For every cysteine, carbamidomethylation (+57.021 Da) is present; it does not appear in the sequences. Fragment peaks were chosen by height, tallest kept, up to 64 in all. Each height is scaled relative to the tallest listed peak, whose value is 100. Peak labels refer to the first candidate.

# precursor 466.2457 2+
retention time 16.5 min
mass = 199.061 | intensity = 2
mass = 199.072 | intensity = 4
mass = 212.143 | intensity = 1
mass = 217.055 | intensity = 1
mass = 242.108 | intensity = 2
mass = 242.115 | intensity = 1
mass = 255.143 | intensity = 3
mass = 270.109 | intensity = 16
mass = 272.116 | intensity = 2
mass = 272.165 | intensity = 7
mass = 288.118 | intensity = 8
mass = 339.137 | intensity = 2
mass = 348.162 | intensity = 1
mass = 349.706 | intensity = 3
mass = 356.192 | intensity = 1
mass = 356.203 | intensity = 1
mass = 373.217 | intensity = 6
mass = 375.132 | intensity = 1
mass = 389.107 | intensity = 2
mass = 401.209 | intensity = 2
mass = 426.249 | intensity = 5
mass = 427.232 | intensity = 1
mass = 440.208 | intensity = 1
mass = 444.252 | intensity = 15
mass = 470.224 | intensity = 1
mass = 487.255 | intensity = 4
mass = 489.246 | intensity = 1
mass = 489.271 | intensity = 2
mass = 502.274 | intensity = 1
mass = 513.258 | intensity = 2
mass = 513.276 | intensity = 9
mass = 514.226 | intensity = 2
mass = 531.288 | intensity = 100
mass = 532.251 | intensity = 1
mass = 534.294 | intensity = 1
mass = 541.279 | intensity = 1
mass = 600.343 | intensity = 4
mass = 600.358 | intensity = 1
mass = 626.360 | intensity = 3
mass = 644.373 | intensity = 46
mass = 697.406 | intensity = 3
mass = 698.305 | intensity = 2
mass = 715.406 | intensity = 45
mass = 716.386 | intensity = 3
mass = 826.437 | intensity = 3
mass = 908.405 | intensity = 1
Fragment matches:
y3 +TPR 373.217
y4 +A 444.252
y5 +S 531.288
y6 +L 644.373
y7 +A 715.406
b3 +DTA 288.118
b4 +L 401.209
y2-NH3 255.143
y3-NH3 356.192
y4-H2O 426.249
y4-NH3 427.232
y5-H2O 513.276
y6-H2O 626.360
y7-H2O 697.406
b2-H2O 199.072
b3-H2O 270.109
b5-H2O 470.224
Matches: {"DTALSATPR": 0.99}
Elemental formula: C38H66N12O15
Theoretical neutral mass: 930.4771 Da
Bond coverage: 5 of 8
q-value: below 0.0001
Protein match: Myo-inositol catabolism protein IolE (iolE, A0A0H3C7Q5)
Position in protein: 115-123
Organism: Caulobacter vibrioides
Observed mass: 930.477 Da

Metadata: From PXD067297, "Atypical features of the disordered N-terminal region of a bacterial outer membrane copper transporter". The sample originates from Caulobacter vibrioides NA1000. Recorded for this sample: strain: NA1000; medium: PYE. The peptides result from digestion with trypsin. Data were collected on timsTOF Pro.